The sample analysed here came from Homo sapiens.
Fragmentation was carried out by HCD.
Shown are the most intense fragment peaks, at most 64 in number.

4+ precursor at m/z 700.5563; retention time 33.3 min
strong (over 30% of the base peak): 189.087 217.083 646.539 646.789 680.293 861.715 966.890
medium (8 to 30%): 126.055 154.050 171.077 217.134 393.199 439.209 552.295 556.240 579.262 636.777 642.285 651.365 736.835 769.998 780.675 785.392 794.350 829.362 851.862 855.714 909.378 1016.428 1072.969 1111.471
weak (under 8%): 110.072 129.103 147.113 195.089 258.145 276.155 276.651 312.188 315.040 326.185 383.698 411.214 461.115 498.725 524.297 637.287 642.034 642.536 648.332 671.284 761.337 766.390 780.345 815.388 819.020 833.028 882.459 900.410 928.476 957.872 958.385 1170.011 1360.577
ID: SEPFGHLVDDDDISDQEDHRSEEK - very strong, 99%
Modifications: none
Molecular formula: C115H171N33O49
Mass error: +2.1 ppm
Intensity explained: 76%
Bond coverage: 20 of 23
Protein match: EARP and GARP complex-interacting protein 1 (EIPR1, Q53HC9)
Organism: Homo sapiens
Measured neutral mass: 2798.196 Da
Order taken from the database: S1-E2, Q16-E17, S21-E22
Annotation:
immonium H 110.072
y1-H2O 129.103
y1 147.113
a2 189.087
internal GH 195.089
b2 217.083
y2-H2O 258.145
y2 276.155
y6^2+ 393.199
internal PFGH 439.209
internal DDDD 461.115
internal PFGHL 552.295
y9^2+ 579.262
y10^2+ 636.777
y22^4+ 646.539
y22^4+ iso1 646.789
y5 648.332
internal PFGHLV 651.365
y11-H2O^2+ 671.284
y11^2+ 680.293
y12^2+ 736.835
y19^3+ 761.337
b20^3+ 769.998
y20^3+ 780.345
y20^3+ iso1 780.675
y6 785.392
y13^2+ 794.350
y21^3+ 829.362
y14^2+ 851.862
y22^3+ 861.715
y7 900.410
y15^2+ 909.378
y16-NH3^2+ 958.385
y16^2+ 966.890
y17^2+ 1016.428
y18^2+ 1072.969
y20^2+ 1170.011